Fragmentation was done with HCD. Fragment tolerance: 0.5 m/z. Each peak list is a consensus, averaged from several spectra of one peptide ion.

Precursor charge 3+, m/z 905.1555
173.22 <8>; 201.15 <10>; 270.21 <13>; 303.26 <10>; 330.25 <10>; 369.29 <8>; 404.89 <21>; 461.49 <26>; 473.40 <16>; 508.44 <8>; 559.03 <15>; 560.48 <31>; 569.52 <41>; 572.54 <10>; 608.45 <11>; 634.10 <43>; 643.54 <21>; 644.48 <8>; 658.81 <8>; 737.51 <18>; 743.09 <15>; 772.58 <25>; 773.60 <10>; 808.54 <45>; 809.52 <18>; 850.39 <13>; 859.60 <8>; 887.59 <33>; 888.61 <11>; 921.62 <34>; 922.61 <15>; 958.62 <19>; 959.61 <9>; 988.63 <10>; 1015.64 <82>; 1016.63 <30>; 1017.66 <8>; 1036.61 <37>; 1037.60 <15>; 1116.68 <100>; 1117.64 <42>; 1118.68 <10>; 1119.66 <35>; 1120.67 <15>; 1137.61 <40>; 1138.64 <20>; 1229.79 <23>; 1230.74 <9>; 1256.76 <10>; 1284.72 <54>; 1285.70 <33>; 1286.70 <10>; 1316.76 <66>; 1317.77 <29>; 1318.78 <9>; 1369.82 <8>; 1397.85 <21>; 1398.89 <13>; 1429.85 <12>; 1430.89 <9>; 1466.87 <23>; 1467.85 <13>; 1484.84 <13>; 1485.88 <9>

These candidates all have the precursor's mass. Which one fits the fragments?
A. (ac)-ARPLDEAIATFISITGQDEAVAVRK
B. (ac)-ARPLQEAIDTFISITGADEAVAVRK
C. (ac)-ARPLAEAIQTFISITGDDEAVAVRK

Select B ((ac)-ARPLQEAIDTFISITGADEAVAVRK).

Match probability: 0.99
Marked peaks:
303.26 y2
473.40 y4
572.54 y5
643.54 y6
772.58 y7
887.59 y8
958.62 y9
1015.64 y10
508.44 y10++
1116.68 y11
559.03 y11++
1229.79 y12
1316.76 y13
658.81 y13++
1429.85 y14
270.21 b2
608.45 b5
737.51 b6
369.29 b6++
808.54 b7
921.62 b8
461.49 b8++
1036.61 b9
1137.61 b10
569.52 b10++
1284.72 b11
1397.85 b12
1484.84 b13
743.09 b13++
850.39 b15++
1119.66 b10-H2O
1466.87 b13-H2O
1256.76 a11
644.48 y6 isotope
773.60 y7 isotope
809.52 b7 isotope
888.61 y8 isotope
922.61 b8 isotope
959.61 y9 isotope
1016.63 y10 isotope
1037.60 b9 isotope
1138.64 b10 isotope
1230.74 y12 isotope
1285.70 b11 isotope
1317.77 y13 isotope
1398.89 b12 isotope
1430.89 y14 isotope
1467.85 b13-H2O isotope
1485.88 b13 isotope